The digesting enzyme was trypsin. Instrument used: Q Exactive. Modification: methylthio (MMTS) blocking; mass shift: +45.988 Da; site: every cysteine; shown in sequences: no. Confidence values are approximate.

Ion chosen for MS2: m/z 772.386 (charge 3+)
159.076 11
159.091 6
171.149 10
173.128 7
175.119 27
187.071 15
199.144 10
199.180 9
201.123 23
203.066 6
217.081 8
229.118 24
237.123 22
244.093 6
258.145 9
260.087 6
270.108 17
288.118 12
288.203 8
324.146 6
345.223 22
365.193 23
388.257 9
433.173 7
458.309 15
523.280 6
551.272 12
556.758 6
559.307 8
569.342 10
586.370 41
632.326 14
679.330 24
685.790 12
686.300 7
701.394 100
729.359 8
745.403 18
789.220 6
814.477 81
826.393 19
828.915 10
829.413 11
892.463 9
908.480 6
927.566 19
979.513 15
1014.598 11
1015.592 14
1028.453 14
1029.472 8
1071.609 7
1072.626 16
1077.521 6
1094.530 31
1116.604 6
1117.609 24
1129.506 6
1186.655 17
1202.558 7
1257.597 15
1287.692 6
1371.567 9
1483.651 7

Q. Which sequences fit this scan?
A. LNHWQFSDTN(deam)GSLIDQLGIR
Probability: 99%

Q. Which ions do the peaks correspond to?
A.
imm(W) 159.091
SL-CO internal 173.128
y1 175.119
SL internal 201.123
SD internal 203.066
DT internal 217.081
ID internal 229.118
DQ internal 244.093
GSL internal 258.145
N(deam)GS internal 260.087
y2 288.203
HW internal 324.146
y3 345.223
b3 365.193
y4 458.309
a4 523.280
b4 551.272
y5-NH3 569.342
y5 586.370
b5 679.330
b12-H2O²⁺ 685.790
y6 701.394
y7 814.477
b6 826.393
y8 927.566
y9 1014.598
b8 1028.453
y10 1071.609
b9 1129.506
y11 1186.655
y12 1287.692
b12-NH3 1371.567
b13-H2O 1483.651

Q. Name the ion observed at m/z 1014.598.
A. That peak, m/z 1014.598, is y9: the last 9 residues (SLIDQLGIR), charge 1+.